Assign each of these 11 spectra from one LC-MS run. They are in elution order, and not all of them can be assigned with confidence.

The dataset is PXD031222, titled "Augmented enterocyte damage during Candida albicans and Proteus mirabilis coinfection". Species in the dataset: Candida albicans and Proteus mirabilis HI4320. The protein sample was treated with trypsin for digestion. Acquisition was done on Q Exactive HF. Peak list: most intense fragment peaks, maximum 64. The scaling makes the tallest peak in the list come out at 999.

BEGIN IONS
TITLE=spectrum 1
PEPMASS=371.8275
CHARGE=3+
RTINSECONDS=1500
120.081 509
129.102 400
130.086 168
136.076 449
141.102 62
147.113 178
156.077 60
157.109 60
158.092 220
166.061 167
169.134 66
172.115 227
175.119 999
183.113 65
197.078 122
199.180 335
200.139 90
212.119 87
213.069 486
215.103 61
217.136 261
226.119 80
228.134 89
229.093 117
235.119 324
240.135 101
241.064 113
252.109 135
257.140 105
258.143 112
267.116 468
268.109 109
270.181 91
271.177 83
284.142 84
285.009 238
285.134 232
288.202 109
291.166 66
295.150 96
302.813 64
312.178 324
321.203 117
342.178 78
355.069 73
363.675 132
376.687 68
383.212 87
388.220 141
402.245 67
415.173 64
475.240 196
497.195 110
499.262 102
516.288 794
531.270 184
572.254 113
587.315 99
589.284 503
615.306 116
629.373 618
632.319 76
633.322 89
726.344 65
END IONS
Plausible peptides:
  C(pyrocam)PFHNYHR	more likely than not
Precursor neutral mass: 1112.461 Da
Fragment matches: {"y1": 175.119, "y2": 312.178, "y3": 475.240, "y4": 589.284, "y5": 726.344, "y5++": 363.675, "b2": 241.064, "y1-H2O": 157.109, "y1-NH3": 158.092, "y4-NH3": 572.254, "a2": 213.069, "int(HNY)": 415.173, "immonium F": 120.081, "immonium Y": 136.076}

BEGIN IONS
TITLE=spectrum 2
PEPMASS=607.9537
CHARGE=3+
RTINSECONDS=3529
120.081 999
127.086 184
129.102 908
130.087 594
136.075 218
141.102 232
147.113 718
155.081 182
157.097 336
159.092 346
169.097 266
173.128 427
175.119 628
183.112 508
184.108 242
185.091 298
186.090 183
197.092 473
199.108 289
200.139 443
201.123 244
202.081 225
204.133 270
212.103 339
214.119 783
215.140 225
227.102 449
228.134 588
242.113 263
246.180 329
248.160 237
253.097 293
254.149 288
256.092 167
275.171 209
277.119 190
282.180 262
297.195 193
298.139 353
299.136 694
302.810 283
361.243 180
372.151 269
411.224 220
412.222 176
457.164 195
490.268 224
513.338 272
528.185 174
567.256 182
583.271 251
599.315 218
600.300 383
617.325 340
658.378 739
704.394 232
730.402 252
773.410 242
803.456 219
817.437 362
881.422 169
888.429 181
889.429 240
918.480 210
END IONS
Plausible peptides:
  N(deam)GTNSNSDITSIQNEVK	more likely than not
  NGTNSN(deam)SDITSIQNEVK	less likely
Precursor neutral mass: 1820.839 Da
Fragment matches (best match): {"y1": 147.113, "y2": 246.180, "y5": 617.325, "y6": 730.402, "y7": 817.437, "y8": 918.480, "y1-H2O": 129.102, "y1-NH3": 130.087, "y5-H2O": 599.315, "y5-NH3": 600.300, "b3-H2O": 256.092, "b5-H2O": 457.164}

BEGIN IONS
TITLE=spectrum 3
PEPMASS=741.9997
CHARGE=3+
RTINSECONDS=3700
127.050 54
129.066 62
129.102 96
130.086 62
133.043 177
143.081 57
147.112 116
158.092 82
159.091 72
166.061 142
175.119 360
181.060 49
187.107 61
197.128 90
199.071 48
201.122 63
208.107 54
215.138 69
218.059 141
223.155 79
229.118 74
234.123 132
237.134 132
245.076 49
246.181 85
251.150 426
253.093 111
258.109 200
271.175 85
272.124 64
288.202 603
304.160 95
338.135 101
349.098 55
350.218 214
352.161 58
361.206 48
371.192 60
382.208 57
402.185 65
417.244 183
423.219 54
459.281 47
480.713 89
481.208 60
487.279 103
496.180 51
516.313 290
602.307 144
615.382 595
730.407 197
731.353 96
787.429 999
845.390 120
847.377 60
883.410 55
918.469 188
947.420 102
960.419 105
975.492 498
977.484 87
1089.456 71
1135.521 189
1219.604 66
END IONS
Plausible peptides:
  LHVHDENN(deam)EC(cam)GMGDVVEIR	highly likely
  LHVHDEN(deam)NEC(cam)GMGDVVEIR	less likely
PTMs: deamidation on N8 and carbamidomethylation on C10; Precursor error: +4.0 ppm; Source protein: Small ribosomal subunit protein uS17 (rpsQ, B4F1J3); Precursor neutral mass: 2222.977 Da
Fragment matches (best match): {"y1": 175.119, "y2": 288.202, "y3": 417.244, "y4": 516.313, "y5": 615.382, "y6": 730.407, "y7": 787.429, "y8": 918.469, "y9": 975.492, "y10": 1135.521, "b2": 251.150, "b3": 350.218, "b4": 487.279, "b5": 602.307, "b6": 731.353, "b7": 845.390, "b8": 960.419, "b8++": 480.713, "b9": 1089.456, "y1-NH3": 158.092, "y2-NH3": 271.175, "a2": 223.155, "a4": 459.281, "int(VE-CO)": 201.122, "int(C(cam)G)": 218.059, "int(VE)": 229.118, "int(HV)": 237.134, "int(DE)": 245.076, "int(HD)": 253.093, "int(GDV)": 272.124, "int(C(cam)GM)": 349.098, "int(VHD)": 352.161, "int(GDVV)": 371.192, "int(HDEN)": 496.180, "immonium C(cam)": 133.043}

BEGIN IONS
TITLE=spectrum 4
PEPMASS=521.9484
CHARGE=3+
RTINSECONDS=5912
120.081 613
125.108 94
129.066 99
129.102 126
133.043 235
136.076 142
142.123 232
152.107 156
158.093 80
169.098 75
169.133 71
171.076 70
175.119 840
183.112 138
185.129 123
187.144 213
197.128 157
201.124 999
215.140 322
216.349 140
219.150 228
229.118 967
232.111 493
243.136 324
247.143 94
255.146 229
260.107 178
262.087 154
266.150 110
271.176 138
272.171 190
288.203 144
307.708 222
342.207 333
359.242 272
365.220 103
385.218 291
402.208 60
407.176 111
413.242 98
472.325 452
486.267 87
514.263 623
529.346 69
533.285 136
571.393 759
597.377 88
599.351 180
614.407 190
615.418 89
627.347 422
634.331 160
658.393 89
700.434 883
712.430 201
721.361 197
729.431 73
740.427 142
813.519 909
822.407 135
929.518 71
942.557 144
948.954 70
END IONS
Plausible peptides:
  RLDELLTSTNFPR picked at isotope +2	highly likely
PTMs: none; Source protein: FliZ protein (fliZ, B4EYK2); Precursor neutral mass: 1562.823 Da (M+2 peak)
Fragment matches: {"y1": 175.119, "y2": 272.171, "y4": 533.285, "y5": 634.331, "y6": 721.361, "y7": 822.407, "b3": 385.218, "b4": 514.263, "b5": 627.347, "b6": 740.427, "y1-NH3": 158.093, "y2-NH3": 255.146, "y3-NH3": 402.208, "a4": 486.267, "a5": 599.351, "a6": 712.430, "immonium F": 120.081}

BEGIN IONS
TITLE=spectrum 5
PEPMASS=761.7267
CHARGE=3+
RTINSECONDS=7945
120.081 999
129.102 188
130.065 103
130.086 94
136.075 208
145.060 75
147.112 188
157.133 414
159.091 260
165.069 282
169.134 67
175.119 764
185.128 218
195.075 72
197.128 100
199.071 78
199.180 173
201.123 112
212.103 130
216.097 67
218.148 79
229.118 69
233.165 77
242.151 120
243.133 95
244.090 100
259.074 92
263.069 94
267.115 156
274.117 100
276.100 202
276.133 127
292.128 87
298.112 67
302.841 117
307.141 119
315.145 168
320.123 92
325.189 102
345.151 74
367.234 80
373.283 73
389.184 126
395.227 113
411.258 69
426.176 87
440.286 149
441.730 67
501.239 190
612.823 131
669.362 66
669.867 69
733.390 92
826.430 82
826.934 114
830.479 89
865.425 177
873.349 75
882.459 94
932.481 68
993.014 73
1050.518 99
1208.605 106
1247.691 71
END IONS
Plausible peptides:
  LAN(deam)GFQWQILQTPQRPNDR	more likely than not
  LANGFQ(deam)WQILQTPQRPNDR	less likely
Source protein: Insulinase (Peptidase family M16) (PMI2840, B4EZ80); Precursor neutral mass: 2282.158 Da
Fragment matches (best match): {"y1": 175.119, "y4": 501.239, "y7": 882.459, "y7++": 441.730, "y10++": 612.823, "y11++": 669.362, "y12++": 733.390, "y13++": 826.430, "b2": 185.128, "y7-NH3": 865.425, "a2": 157.133, "int(AN(deam)G)": 244.090, "int(N(deam)GF)": 320.123, "immonium F": 120.081, "immonium W": 159.091, "y11++ isotope": 669.867, "y13++ isotope": 826.934}

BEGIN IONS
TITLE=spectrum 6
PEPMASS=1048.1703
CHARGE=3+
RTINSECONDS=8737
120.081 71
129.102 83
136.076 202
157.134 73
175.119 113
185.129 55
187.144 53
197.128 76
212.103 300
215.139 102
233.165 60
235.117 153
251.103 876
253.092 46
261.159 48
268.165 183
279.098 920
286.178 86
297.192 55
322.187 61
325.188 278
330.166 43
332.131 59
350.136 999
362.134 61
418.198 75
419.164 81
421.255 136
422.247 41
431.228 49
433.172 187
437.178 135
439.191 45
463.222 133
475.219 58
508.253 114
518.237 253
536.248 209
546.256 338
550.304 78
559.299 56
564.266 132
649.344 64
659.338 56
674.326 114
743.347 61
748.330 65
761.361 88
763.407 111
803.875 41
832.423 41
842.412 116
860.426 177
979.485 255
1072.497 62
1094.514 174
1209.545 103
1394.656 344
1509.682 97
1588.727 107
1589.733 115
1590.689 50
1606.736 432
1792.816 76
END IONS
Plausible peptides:
  DYALTLPNLPHDSVPN(deam)GKDDSENVEVFR	almost certain
PTMs: deamidation on N16; Precursor error: -0.0 ppm; Source protein: Serine--tRNA ligase (serS, B4EV93); Precursor neutral mass: 3141.489 Da
Fragment matches: {"y1": 175.119, "y2": 322.187, "y3": 421.255, "y4": 550.304, "y5++": 325.188, "y6": 763.407, "y8": 979.485, "y9": 1094.514, "y10": 1209.545, "y12": 1394.656, "y13": 1509.682, "y14": 1606.736, "y14++": 803.875, "y16": 1792.816, "b2": 279.098, "b3": 350.136, "b4": 463.222, "b5": 564.266, "y14-H2O": 1588.727, "b5-H2O": 546.256, "b6-H2O": 659.338, "a2": 251.103, "int(AL-CO)": 157.134, "int(AL)": 185.129, "int(LT-CO)": 187.144, "int(VP)": 197.128, "int(PN)": 212.103, "int(LT)": 215.139, "int(PH)": 235.117, "int(HD)": 253.092, "int(ALT-H2O)": 268.165, "int(ALT)": 286.178, "int(PHDS)": 437.178, "int(HDSV)": 439.191, "int(PHDSV)": 536.248, "int(PNLPH)": 559.299, "int(PNLPHD)": 674.326, "immonium F": 120.081, "immonium Y": 136.076, "y14-H2O isotope": 1589.733}

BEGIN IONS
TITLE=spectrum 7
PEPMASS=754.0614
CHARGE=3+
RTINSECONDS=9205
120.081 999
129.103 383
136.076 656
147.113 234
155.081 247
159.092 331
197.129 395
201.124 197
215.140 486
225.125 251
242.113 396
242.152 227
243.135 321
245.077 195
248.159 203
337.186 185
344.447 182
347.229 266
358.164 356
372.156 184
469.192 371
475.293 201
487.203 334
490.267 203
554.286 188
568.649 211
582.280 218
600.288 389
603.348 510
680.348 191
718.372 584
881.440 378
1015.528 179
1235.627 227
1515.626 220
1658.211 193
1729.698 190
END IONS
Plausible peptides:
  EIEDLIQIAPGSLYN(deam)GAQVTK	almost certain
PTMs: deamidation on N15; Precursor error: -0.5 ppm; Source protein: Outer membrane protein assembly factor BamA (yaeT, B4F262); Precursor neutral mass: 2259.162 Da
Fragment matches: {"y1": 147.113, "y2": 248.159, "y3": 347.229, "y4": 475.293, "y6": 603.348, "y7": 718.372, "y8": 881.440, "y12": 1235.627, "b2": 243.135, "b4": 487.203, "b5": 600.288, "y1-H2O": 129.103, "b2-H2O": 225.125, "b4-H2O": 469.192, "b5-H2O": 582.280, "a2": 215.140, "int(PG)": 155.081, "int(SL)": 201.124, "int(PGS)": 242.113, "int(IQ)": 242.152, "int(ED)": 245.077, "int(IED)": 358.164, "immonium Y": 136.076}

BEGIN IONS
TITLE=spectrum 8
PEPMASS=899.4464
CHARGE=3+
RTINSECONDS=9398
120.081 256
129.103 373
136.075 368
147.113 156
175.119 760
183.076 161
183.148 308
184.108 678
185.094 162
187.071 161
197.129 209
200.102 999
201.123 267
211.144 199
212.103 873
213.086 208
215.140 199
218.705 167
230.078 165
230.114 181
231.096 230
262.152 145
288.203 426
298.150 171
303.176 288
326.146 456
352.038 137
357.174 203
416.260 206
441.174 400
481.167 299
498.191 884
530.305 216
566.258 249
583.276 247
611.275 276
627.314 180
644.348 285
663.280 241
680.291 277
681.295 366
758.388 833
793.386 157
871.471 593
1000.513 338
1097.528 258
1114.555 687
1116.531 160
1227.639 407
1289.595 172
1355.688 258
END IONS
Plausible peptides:
  (+26)-NANDGISIAQTTEGALNEINNNLQR	highly likely
PTMs: an acetaldehyde adduct on the N-terminus; Precursor error: +0.5 ppm; Precursor neutral mass: 2695.317 Da
Fragment matches: {"y1": 175.119, "y2": 303.176, "y3": 416.260, "y4": 530.305, "y5": 644.348, "y6": 758.388, "y7": 871.471, "y8": 1000.513, "y9": 1114.555, "y10": 1227.639, "y12": 1355.688, "y14++": 793.386, "b2": 212.103, "b3": 326.146, "b4": 441.174, "b5": 498.191, "b6": 611.275, "y5-NH3": 627.314, "y9-NH3": 1097.528, "b5-NH3": 481.167, "b7-H2O": 680.291, "a2": 184.108, "a3": 298.150, "int(EG)": 187.071, "int(AQ)": 200.102, "int(IS)": 201.123, "int(TE-H2O)": 213.086, "int(ND)": 230.078, "int(QT)": 230.114, "int(TE)": 231.096, "int(LNE)": 357.174}

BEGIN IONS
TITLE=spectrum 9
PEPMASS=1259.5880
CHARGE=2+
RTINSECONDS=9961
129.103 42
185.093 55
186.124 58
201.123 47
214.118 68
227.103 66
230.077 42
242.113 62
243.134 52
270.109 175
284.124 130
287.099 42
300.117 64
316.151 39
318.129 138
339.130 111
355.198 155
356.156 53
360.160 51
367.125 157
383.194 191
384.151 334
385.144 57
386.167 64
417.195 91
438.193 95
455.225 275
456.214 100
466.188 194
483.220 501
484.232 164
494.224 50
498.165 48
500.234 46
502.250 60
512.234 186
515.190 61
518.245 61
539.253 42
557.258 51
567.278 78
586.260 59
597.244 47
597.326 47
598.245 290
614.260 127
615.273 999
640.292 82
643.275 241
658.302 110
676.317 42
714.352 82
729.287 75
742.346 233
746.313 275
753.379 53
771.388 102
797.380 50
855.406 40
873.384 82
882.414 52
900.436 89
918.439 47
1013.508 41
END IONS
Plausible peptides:
  TTDVTGTIELPEGVEMVMPGDNVN	highly likely
PTMs: none; Precursor error: -0.0 ppm; Source protein: Elongation factor Tu (tufB, B4F1I0); Precursor neutral mass: 2517.161 Da
Fragment matches: {"y6": 615.273, "y7": 746.313, "b3": 318.129, "b4": 417.195, "b5": 518.245, "b7": 676.317, "b9": 918.439, "y2-H2O": 214.118, "y6-NH3": 598.245, "y7-NH3": 729.287, "b2-H2O": 185.093, "b3-H2O": 300.117, "b5-H2O": 500.234, "b6-H2O": 557.258, "b7-H2O": 658.302, "b8-H2O": 771.388, "b9-H2O": 900.436, "b10-H2O": 1013.508, "int(PGD)": 270.109, "int(PEG)": 284.124, "int(GDN)": 287.099, "int(TDV)": 316.151, "int(VEM)": 360.160, "int(PEGV)": 383.194, "int(PGDN)": 384.151, "int(GDNV)": 386.167, "int(PGDNV)": 483.220, "int(PEGVE)": 512.234, "int(PEGVEM)": 643.275}

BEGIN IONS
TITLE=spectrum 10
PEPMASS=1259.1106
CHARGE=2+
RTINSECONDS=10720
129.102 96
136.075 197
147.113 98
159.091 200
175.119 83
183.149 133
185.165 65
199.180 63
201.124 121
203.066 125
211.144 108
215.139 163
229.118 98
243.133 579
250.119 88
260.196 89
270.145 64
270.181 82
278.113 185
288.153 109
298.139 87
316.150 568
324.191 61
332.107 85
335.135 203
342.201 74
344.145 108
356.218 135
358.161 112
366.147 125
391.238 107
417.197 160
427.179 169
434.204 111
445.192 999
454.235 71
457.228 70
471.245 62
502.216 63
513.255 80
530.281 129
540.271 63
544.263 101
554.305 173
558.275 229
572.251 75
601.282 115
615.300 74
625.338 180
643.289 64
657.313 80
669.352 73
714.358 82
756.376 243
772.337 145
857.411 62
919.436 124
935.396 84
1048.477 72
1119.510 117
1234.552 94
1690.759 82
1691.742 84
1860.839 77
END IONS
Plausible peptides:
  SDIEIVGIN(deam)DLLDAEYMAYMLK	highly likely
PTMs: deamidation on N9; Precursor error: +0.0 ppm; Source protein: Glyceraldehyde-3-phosphate dehydrogenase (gapA, B4EXT7); Precursor neutral mass: 2516.207 Da
Fragment matches: {"y1": 147.113, "y2": 260.196, "y3": 391.238, "y4": 554.305, "y5": 625.338, "y6": 756.376, "y7": 919.436, "y8": 1048.477, "y9": 1119.510, "y10": 1234.552, "y14": 1690.759, "y16": 1860.839, "b2": 203.066, "b3": 316.150, "b4": 445.192, "b5": 558.275, "b7": 714.358, "y1-H2O": 129.102, "b3-H2O": 298.139, "b4-H2O": 427.179, "b5-H2O": 540.271, "a3": 288.153, "a4": 417.197, "a5": 530.281, "int(DI-CO)": 201.124, "int(IE-CO)": 215.139, "int(DI)": 229.118, "int(IE)": 243.133, "int(IVG)": 270.181, "int(EIV-H2O)": 324.191, "int(EIV)": 342.201, "int(IN(deam)D)": 344.145, "int(IEI)": 356.218, "int(DIE)": 358.161, "int(YMA)": 366.147, "int(IN(deam)DL)": 457.228, "int(DIEI)": 471.245, "immonium Y": 136.075}

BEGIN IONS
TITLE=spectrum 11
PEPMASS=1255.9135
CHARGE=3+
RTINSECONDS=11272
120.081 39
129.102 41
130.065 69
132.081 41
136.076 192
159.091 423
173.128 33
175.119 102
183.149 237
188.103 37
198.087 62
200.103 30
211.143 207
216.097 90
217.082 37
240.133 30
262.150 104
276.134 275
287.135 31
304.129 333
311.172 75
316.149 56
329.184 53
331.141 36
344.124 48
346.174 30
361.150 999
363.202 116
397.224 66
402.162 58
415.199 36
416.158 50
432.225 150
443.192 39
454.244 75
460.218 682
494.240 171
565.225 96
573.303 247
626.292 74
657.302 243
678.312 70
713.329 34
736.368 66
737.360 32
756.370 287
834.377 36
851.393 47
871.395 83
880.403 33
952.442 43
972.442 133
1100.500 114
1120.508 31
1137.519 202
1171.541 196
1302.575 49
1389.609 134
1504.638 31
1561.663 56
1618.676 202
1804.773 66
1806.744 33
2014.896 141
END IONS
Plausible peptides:
  (+26)-NYGVIYDTNAWTDVLPLWGGDSMAQTDVYMTSR	highly likely
PTMs: an acetaldehyde adduct on the N-terminus; Precursor error: +1.6 ppm; Precursor neutral mass: 3764.719 Da
Fragment matches: {"y1": 175.119, "y2": 262.150, "y3": 363.202, "y4": 494.240, "y5": 657.302, "y6": 756.370, "y7": 871.395, "y8": 972.442, "y9": 1100.500, "y10": 1171.541, "y11": 1302.575, "y12": 1389.609, "y13": 1504.638, "y14": 1561.663, "y15": 1618.676, "y16": 1804.773, "y18": 2014.896, "b2": 304.129, "b3": 361.150, "b4": 460.218, "b5": 573.303, "b6": 736.368, "b7": 851.393, "b8": 952.442, "b10": 1137.519, "y3-NH3": 346.174, "b3-NH3": 344.124, "b4-NH3": 443.192, "a2": 276.134, "a4": 432.225, "int(LP-CO)": 183.149, "int(TN-CO)": 188.103, "int(TN-H2O)": 198.087, "int(AQ)": 200.103, "int(LP)": 211.143, "int(TN)": 216.097, "int(DT)": 217.082, "int(TNA)": 287.135, "int(TDV)": 316.149, "int(MAQ)": 331.141, "int(PLW)": 397.224, "int(DTNA)": 402.162, "int(WGGD)": 416.158, "int(PLWG)": 454.244, "int(PLWGGD)": 626.292, "immonium Y": 136.076, "immonium W": 159.091}